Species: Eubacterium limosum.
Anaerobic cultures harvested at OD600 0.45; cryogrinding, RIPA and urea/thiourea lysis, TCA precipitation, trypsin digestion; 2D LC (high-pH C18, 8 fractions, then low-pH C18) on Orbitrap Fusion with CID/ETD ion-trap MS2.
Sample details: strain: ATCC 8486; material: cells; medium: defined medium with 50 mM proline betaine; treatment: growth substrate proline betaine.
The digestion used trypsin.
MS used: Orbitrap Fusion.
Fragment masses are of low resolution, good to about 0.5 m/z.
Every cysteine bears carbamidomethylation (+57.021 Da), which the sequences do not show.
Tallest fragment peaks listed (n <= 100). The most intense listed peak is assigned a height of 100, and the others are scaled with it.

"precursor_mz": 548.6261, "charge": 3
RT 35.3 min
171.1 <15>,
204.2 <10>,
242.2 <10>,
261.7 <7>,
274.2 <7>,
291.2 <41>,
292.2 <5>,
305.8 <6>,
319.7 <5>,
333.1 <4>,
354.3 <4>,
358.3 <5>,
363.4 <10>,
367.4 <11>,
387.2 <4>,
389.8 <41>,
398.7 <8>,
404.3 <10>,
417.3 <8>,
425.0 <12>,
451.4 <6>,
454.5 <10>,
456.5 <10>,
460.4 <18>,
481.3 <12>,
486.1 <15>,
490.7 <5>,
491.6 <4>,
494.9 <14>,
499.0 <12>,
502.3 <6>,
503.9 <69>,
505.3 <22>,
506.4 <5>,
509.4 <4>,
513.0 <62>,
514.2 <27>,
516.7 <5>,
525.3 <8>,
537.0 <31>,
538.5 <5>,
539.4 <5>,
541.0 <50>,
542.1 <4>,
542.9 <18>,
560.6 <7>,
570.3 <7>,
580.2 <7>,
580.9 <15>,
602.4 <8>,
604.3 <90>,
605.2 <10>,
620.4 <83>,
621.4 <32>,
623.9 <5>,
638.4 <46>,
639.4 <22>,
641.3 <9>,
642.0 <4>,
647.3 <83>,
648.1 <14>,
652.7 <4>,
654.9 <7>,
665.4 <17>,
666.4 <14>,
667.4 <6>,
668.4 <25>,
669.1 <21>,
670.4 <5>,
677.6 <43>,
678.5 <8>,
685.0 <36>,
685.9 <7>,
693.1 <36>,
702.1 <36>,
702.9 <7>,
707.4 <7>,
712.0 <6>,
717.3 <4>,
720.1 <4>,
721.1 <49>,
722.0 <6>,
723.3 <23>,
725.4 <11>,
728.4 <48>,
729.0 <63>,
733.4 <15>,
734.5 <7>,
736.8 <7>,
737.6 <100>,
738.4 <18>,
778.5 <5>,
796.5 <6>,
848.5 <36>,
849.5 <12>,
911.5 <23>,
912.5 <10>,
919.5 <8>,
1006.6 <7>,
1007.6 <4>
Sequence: AVAPWLSADLDTLSGK (confidence 99%)
Modifications: none
Theoretical neutral mass: 1642.8566 Da
Share of listed intensity explained: 53%
Cleavages seen: 12 of 15
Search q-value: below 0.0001
Source protein: Small ribosomal subunit protein uS4 (rpsD, A0AAC9QTD9)
Organism: Eubacterium limosum
Measured neutral mass: 1642.856 Da
Order not shown by the fragments: A1-V2, P4-W5, G15-K16
Identified fragments:
204.2,y2
291.2,y3
404.3,y4
505.3,y5
620.4,y6
733.4,y7
367.4,y7^2
848.5,y8
425.0,y8^2
919.5,y9
460.4,y9^2
503.9,y10^2
702.1,y13^2
737.6,y14^2
171.1,b2
242.2,b3
525.3,b5
638.4,b6
725.4,b7
363.4,b7^2
796.5,b8
911.5,b9
456.5,b9^2
513.0,b10^2
570.3,b11^2
677.6,b13^2
721.1,b14^2
274.2,y3-NH3
602.4,y6-H2O
494.9,y10-H2O^2
389.8,b8-H2O^2
668.4,b13-H2O^2
542.9,precursor-H2O^3
506.4,y5 isotope
621.4,y6 isotope
639.4,b6 isotope
734.5,y7 isotope
849.5,y8 isotope
912.5,b9 isotope